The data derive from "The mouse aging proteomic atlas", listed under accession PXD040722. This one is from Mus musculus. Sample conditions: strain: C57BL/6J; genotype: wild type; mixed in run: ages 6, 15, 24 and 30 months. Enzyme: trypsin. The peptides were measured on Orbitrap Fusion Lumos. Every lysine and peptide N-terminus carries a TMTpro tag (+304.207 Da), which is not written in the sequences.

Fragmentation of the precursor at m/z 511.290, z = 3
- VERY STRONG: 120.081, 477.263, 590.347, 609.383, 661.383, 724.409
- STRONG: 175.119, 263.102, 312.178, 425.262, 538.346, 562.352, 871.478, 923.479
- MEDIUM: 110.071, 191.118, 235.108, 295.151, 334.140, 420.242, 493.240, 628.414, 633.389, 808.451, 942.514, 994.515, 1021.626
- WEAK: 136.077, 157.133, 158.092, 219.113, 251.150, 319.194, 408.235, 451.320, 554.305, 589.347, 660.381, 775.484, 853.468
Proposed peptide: DGLAFN[Deamidated]ALIHR - 0.99
Formula: C63[13C]7H111N17[15N]2O19 | Theoretical neutral mass: 1530.8479 Da | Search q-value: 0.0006 | Order taken from the database: none
Labelled peaks: 110.071 imm H; 120.081 imm F; 158.092 y1-NH3; 175.119 y1; 191.118 AF-CO internal; 219.113 AF internal; 235.108 FN[Deamidated]-CO internal; 251.150 IH internal; 263.102 FN[Deamidated] internal; 295.151 y2-NH3; 312.178 y2; 334.140 AFN[Deamidated] internal; 408.235 y3-NH3; 420.242 b1; 425.262 y3; 477.263 b2; 538.346 y4; 562.352 a3; 590.347 b3; 609.383 y5; 633.389 a4; 661.383 b4; 724.409 y6; 808.451 b5; 871.478 y7; 923.479 b6; 942.514 y8; 994.515 b7